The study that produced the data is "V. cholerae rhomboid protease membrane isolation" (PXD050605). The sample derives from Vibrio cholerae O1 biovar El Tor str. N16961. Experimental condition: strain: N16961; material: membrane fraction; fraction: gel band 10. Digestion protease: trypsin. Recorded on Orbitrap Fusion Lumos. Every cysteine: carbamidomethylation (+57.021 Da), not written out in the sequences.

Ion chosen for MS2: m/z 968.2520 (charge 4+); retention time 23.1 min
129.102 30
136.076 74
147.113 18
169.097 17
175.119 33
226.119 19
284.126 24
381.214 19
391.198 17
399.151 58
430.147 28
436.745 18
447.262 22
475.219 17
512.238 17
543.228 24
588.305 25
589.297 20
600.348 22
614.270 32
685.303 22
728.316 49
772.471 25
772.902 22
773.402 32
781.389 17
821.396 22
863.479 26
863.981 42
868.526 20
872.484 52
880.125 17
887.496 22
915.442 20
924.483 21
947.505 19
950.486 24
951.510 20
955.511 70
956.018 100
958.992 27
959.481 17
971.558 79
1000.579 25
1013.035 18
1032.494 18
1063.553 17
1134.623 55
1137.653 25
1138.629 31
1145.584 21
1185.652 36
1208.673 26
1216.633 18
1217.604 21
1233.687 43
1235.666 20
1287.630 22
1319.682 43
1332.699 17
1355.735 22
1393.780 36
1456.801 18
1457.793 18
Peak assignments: 136.076 -> imm Y | 169.097 -> b2-NH3+ | 175.119 -> y1+ | 284.126 -> int PAD | 399.151 -> int PADD | 436.745 -> b9++ | 512.238 -> int PADDL | 589.297 -> int PATTFA | 772.471 -> y7+ | 863.479 -> y16++ | 863.981 -> y16++ iso1 | 872.484 -> b9+ | 887.496 -> y8+ | 955.511 -> y18++ | 956.018 -> y18++ iso1 | 971.558 -> b10+ | 1000.579 -> y9+ | 1013.035 -> y19++ | 1063.553 -> y20++ | 1134.623 -> b11+ | 1137.653 -> y10+ | 1208.673 -> y11+ | 1233.687 -> b12+ | 1355.735 -> y12+ | 1456.801 -> y13+ | 1457.793 -> y13+ iso1
Sequence: KGSITSVQAVYVPADDLTDPSPATTFAHLDATVVLNR, probability 0.90
Modifications: none; Matched intensity: 51%; Cleavages seen: 16 of 36; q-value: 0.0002; Organism: Vibrio cholerae; Precursor neutral mass: 3868.979 Da; Residues whose order the peaks leave open: K1-A9, P13-L17, P20-S21, P22-T24, A31-N36